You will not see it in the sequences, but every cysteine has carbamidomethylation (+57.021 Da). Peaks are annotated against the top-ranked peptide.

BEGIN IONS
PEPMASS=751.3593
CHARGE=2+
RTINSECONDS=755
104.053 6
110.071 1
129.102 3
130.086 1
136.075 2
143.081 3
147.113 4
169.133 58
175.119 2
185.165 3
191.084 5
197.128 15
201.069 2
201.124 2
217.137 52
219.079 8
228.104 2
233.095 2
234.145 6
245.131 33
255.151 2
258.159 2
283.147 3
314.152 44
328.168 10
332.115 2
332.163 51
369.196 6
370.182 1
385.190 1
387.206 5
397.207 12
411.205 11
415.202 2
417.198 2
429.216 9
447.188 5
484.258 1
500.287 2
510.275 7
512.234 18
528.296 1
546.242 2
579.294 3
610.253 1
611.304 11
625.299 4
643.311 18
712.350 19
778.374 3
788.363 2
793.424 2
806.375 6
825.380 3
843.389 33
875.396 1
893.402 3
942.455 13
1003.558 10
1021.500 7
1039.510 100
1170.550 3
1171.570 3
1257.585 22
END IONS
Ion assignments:
  104.053 imm. M
  129.102 y1-H2O
  130.086 y1-NH3
  136.075 imm. Y
  147.113 y1
  169.133 internal PV-CO
  191.084 internal MS-CO
  197.128 internal PV
  201.069 internal MS-H2O
  201.124 internal TV
  217.137 a2
  219.079 internal MS
  233.095 internal MT
  234.145 y2
  245.131 b2
  314.152 b3-H2O
  328.168 internal MPV
  332.163 b3
  397.207 y3
  415.202 internal SMPV
  429.216 internal PVMT
  447.188 internal MTVD
  512.234 y4
  611.304 y5
  643.311 internal PVMTVD
  712.350 y6
  825.380 y7-H2O
  843.389 y7
  942.455 y8
  1021.500 y9-H2O
  1039.510 y9
  1170.550 y10
  1257.585 y11
Top candidate: LMSMPVMTVDYSK, probability 0.99
Mods: none
Calculated monoisotopic mass: 1500.7026 Da
Mass error: +0.9 ppm
Bonds covered: 11 of 12
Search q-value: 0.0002
Neutral mass: 1500.704 Da
Order not fixed by the main ion series: L1-M2

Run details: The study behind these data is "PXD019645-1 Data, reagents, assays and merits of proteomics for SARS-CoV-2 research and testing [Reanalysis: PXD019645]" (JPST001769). The proteins had been digested by trypsin. The peptides were measured on Orbitrap Fusion Lumos.